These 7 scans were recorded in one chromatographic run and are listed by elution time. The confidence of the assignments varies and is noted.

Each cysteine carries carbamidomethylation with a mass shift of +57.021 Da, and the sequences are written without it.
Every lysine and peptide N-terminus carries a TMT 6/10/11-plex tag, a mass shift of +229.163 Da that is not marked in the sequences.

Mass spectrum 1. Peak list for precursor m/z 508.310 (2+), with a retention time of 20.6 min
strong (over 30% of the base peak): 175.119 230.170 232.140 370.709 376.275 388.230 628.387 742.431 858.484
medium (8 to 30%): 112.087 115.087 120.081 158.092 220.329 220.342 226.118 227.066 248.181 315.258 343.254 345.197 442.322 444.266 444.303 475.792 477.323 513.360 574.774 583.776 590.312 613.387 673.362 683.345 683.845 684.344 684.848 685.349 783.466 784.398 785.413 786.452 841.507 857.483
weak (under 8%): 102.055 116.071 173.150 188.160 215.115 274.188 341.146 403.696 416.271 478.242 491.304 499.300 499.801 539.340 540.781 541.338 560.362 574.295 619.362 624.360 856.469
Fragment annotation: 175.119 = y1 +R, 274.188 = y2 +V, 388.230 = y3 +N, 574.295 = y5 +AD, 673.362 = y6 +V, 343.254 = b1 +L, 442.322 = b2 +V, 513.360 = b3 +A, 628.387 = b4 +D, 742.431 = b5 +N, 841.507 = b6 +V, 158.092 = y1-NH3, 315.258 = a1, 499.300 = p-H2O²⁺, 499.801 = p-NH3²⁺, 112.087 = Imm-R-NH3, 230.170 = cleaved tag
Possible identities: {"LVADNVR": "near certain"}
Intensity explained: 43%
Stretches of unproven order: none

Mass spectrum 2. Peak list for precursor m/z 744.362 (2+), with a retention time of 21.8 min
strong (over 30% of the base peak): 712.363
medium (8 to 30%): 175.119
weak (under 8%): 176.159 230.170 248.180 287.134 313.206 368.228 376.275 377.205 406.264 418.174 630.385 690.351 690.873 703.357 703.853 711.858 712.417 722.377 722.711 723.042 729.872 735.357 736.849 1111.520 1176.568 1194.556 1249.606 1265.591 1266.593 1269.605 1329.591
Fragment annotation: 175.119 = y1 +R, 1111.520 = y9, 377.205 = b1 +M[Oxidation], 287.134 = y2-NH3, 418.174 = y3-NH3, 1249.606 = b9-CH4SO, 712.363 = p-CH4SO²⁺, 735.357 = p-H2O²⁺, 230.170 = cleaved tag
Possible identities: {"M[Oxidation]FSQNTVMER": "toss-up"}

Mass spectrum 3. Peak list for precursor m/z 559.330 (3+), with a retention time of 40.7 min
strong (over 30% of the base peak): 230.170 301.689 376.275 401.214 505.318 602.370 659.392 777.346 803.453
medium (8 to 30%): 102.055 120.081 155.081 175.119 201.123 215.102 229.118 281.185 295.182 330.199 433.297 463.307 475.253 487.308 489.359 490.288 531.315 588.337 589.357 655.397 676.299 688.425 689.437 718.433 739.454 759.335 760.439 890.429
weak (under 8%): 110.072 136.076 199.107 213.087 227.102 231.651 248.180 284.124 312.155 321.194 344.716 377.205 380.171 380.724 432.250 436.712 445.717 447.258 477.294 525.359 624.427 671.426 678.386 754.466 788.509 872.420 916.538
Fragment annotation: 376.275 = y1 +K, 505.318 = y2 +E, 602.370 = y3 +P, 301.689 = y3²⁺, 659.392 = y4 +G, 330.199 = y4²⁺, 760.439 = y5 +T, 380.724 = y5²⁺, 377.205 = b1 +M[Oxidation], 490.288 = b2 +I, 589.357 = b3 +V, 688.425 = b4 +V, 803.453 = b5 +D, 916.538 = b6 +I, 487.308 = y2-H2O, 321.194 = y4-H2O²⁺, 525.359 = b3-CH4SO, 624.427 = b4-CH4SO, 739.454 = b5-CH4SO, 155.081 = internal GP, 199.107 = internal PE-CO, 201.123 = internal DI-CO, 215.102 = internal VD, 227.102 = internal PE, 229.118 = internal DI, 284.124 = internal GPE, 102.055 = Imm-E, 230.170 = cleaved tag
Possible identities: {"M[Oxidation]IVVDITGPEK": "near certain"}
Intensity explained: 58%
Stretches of unproven order: none

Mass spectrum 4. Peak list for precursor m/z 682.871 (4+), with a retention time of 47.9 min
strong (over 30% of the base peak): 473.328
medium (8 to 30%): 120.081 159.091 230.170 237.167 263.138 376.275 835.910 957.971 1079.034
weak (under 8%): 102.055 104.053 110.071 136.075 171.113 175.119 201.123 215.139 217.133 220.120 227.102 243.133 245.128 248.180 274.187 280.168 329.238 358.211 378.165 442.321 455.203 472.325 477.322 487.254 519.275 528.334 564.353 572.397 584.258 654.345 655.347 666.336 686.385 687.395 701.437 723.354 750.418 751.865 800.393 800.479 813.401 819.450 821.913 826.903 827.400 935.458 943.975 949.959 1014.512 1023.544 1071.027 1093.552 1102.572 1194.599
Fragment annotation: 376.275 = y1 +K, 473.328 = y2 +P, 237.167 = y2²⁺, 572.397 = y3 +V, 701.437 = y4 +E, 329.238 = b1 +V, 442.321 = b2 +I, 1093.552 = b7, 1194.599 = b8 +T, 666.336 = b9²⁺ +H, 723.354 = b10²⁺ +N, 751.865 = b11²⁺ +G, 800.393 = b12²⁺ +P, 835.910 = b13²⁺ +A, 957.971 = b15²⁺ +PF, 1014.512 = b16²⁺ +L, 1079.034 = b17²⁺ +E, 826.903 = b13-H2O²⁺, 827.400 = b13-NH3²⁺, 215.139 = internal LE-CO, 217.133 = internal PF-CO, 243.133 = internal LE, 245.128 = internal PF, 358.211 = internal PFL, 487.254 = internal PFLE, 655.347 = internal PAPFLE, 102.055 = Imm-E, 104.053 = Imm-M, 110.071 = Imm-H, 120.081 = Imm-F, 136.075 = Imm-Y, 230.170 = cleaved tag
Possible identities: {"VINQYMDTHNGPAPFLEVPK": "near certain"}
Intensity explained: 76%
Stretches of unproven order: N3-D7, P14-F15

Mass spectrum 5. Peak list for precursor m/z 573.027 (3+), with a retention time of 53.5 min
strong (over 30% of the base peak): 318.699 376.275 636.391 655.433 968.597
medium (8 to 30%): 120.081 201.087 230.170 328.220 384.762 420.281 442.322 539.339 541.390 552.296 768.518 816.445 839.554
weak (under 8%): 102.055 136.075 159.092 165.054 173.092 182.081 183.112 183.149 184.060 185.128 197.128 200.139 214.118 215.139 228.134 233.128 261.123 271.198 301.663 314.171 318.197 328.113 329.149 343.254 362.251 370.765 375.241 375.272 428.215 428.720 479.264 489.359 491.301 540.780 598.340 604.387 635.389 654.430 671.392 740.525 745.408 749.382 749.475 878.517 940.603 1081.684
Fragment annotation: 376.275 = y1 +K, 539.339 = y2 +Y, 636.391 = y3 +P, 318.699 = y3²⁺, 749.475 = y4 +L, 375.241 = y4²⁺, 878.517 = y5 +E, 343.254 = b1 +L, 442.322 = b2 +V, 541.390 = b3 +V, 655.433 = b4 +N, 768.518 = b5 +I, 839.554 = b6 +A, 968.597 = b7 +E, 1081.684 = b8 +L, 740.525 = a5, 940.603 = a7, 173.092 = internal AE-CO, 185.128 = internal IA, 200.139 = internal NI-CO, 201.087 = internal AE, 214.118 = internal VN, 228.134 = internal NI, 233.128 = internal PY-CO, 261.123 = internal PY, 314.171 = internal IAE, 428.215 = internal NIAE, 102.055 = Imm-E, 136.075 = Imm-Y, 230.170 = cleaved tag
Possible identities: {"LVVNIAELPYK": "near certain"}
Intensity explained: 74%
Stretches of unproven order: none

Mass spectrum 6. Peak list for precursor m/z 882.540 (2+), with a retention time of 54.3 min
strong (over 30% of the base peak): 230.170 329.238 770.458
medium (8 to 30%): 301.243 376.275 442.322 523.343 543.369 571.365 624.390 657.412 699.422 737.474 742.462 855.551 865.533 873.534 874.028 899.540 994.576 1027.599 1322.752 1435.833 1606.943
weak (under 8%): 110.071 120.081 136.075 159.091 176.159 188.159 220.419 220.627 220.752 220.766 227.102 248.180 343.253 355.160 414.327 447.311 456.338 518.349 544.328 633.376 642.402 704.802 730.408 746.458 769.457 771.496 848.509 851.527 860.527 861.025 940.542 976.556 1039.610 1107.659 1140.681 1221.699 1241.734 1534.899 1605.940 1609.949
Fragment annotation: 376.275 = y1 +K, 523.343 = y2 +F, 624.390 = y3 +T, 737.474 = y4 +L, 865.533 = y5 +Q, 994.576 = y6 +E, 1107.659 = y7 +L, 1221.699 = y8 +N, 1322.752 = y9 +T, 1435.833 = y10 +L, 329.238 = b1 +V, 442.322 = b2 +L, 543.369 = b3 +T, 657.412 = b4 +N, 899.540 = b6 +LE, 1027.599 = b7 +Q, 1140.681 = b8 +L, 1241.734 = b9 +T, 848.509 = y5-NH3, 976.556 = y6-H2O, 301.243 = a1, 414.327 = a2, 873.534 = p-H2O²⁺, 874.028 = p-NH3²⁺, 120.081 = Imm-F, 230.170 = cleaved tag
Possible identities: {"VLTNLEQLTFK": "near certain"}
Intensity explained: 53%
Stretches of unproven order: none

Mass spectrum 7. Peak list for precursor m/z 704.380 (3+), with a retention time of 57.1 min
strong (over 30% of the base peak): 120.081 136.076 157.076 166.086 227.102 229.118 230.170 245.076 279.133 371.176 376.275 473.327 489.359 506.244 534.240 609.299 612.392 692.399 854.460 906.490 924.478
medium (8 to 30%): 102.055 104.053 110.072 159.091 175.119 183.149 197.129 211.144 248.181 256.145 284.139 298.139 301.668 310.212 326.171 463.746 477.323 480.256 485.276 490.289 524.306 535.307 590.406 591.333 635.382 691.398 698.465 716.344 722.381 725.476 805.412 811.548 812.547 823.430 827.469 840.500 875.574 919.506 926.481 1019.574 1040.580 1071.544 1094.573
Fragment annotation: 175.119 = y1 +R, 480.256 = y4 +YAA, 609.299 = y5 +E, 722.381 = y6 +L, 823.430 = y7 +T, 924.478 = y8 +T, 1071.544 = y9 +F, 612.392 = b4, 725.476 = b5 +L, 840.500 = b6 +D, 1040.580 = b8 +EA, 805.412 = y7-H2O, 310.212 = internal PVL, 102.055 = Imm-E, 120.081 = Imm-F, 136.076 = Imm-Y, 230.170 = cleaved tag
Possible identities: {"VSPVLDEAFTTLEYAAR": "near certain"}
Intensity explained: 31%
Stretches of unproven order: V1-V4, E7-A8, Y14-A16

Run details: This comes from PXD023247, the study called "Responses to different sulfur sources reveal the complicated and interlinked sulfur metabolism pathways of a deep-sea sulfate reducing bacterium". Sample organism: Oceanidesulfovibrio marinus. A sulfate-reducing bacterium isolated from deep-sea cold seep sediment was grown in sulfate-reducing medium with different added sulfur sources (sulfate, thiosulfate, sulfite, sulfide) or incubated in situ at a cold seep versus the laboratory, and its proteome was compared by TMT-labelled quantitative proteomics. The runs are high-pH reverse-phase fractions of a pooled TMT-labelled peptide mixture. Digested with trypsin. Tandem mass spectra were obtained on Q Exactive Plus by means of HCD fragmentation.